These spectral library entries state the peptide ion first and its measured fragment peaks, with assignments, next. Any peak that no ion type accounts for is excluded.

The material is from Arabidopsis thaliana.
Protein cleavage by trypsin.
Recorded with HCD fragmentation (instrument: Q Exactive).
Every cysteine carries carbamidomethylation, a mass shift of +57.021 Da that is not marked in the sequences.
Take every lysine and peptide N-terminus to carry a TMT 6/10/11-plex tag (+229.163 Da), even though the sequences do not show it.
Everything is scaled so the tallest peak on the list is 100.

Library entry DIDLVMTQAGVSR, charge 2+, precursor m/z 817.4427
```
158.0916	5 = y1-NH3
175.1187	20 = y1
230.1133	4 = int. TQ
230.1699	23 = tag ion
245.1244	11 = y2-NH3
262.1518	5 = y2
344.1923	5 = y3-NH3
345.1966	55 = b1
401.2142	4 = y4-NH3
418.2424	8 = y4
430.2860	14 = a2
458.2802	16 = b2
472.2520	4 = y5-NH3
489.2744	7 = y5
573.3076	100 = b3
600.3129	4 = y6-NH3
617.3339	7 = y6
658.3976	7 = a4
686.3911	42 = b4
718.3828	14 = y7
757.4623	6 = a5
785.4611	57 = b5
808.4380	27 = precursor-H2O++
849.4236	33 = y8
916.5004	31 = b6
948.4926	28 = y9
999.5387	8 = b7-H2O
1017.5488	15 = b7
1043.5680	3 = y10-H2O
1061.5758	75 = y10
1127.5908	4 = b8-H2O
1145.6121	9 = b8
1159.5751	4 = y11-NH3
1176.6019	33 = y11
1216.6517	6 = b9
1273.6750	9 = b10
1289.6857	34 = y12
1372.7332	3 = b11
```
Confidence: 0.99

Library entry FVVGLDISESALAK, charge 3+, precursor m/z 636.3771
```
120.0794	4 = F immonium
199.0701	8 = int. SE-H2O
201.1223	8 = int. IS
217.0802	7 = int. SE
229.1161	4 = int. LD
230.1702	12 = tag ion
286.1383	8 = int. GLD
376.2747	50 = y1
447.3122	73 = y2
476.3079	12 = b2
560.3975	44 = y3
575.3770	18 = b3
632.3979	24 = b4
718.4656	20 = y5
727.4623	15 = b5-H2O
745.4824	20 = b5
847.5052	7 = y6
860.5065	100 = b6
934.5363	8 = y7
973.5906	27 = b7
1042.6115	8 = b8-H2O
1060.6272	6 = b8
```
Confidence: 0.99